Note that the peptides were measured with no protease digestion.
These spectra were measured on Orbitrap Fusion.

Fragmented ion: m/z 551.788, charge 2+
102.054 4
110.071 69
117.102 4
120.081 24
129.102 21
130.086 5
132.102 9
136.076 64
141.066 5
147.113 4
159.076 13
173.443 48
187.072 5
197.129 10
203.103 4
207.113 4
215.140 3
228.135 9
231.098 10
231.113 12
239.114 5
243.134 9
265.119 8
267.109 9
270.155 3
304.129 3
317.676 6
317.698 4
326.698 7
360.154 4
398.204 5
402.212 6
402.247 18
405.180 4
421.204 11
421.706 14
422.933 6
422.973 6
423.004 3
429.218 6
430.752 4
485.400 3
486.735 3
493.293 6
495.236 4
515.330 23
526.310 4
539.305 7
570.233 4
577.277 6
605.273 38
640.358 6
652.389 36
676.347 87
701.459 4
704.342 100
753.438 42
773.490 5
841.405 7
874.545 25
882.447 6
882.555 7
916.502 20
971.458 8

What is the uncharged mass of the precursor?
1101.561 Da [(m/z − 1.00728) × 2].

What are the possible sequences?
GEYTHIRNI
Conf.: near certain

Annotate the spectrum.
132.102 (y1), 402.247 (y3), 515.330 (y4), 652.389 (y5), 326.698 (y5++), 753.438 (y6), 916.502 (y7), 187.072 (b2), 429.218 (b7++), 228.135 (y2-H2O), 570.233 (b5-H2O), 159.076 (a2), 102.054 (E immonium), 110.071 (H immonium), 136.076 (Y immonium)

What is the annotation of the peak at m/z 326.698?
What appears at m/z 326.698 is y5++, namely the last 5 residues (HIRNI), charge 2+.

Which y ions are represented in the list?
y1, y3, y4, y5, y6 and y7.

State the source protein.
THO complex subunit 2 (THOC2, Q8NI27), residues 1115 to 1123.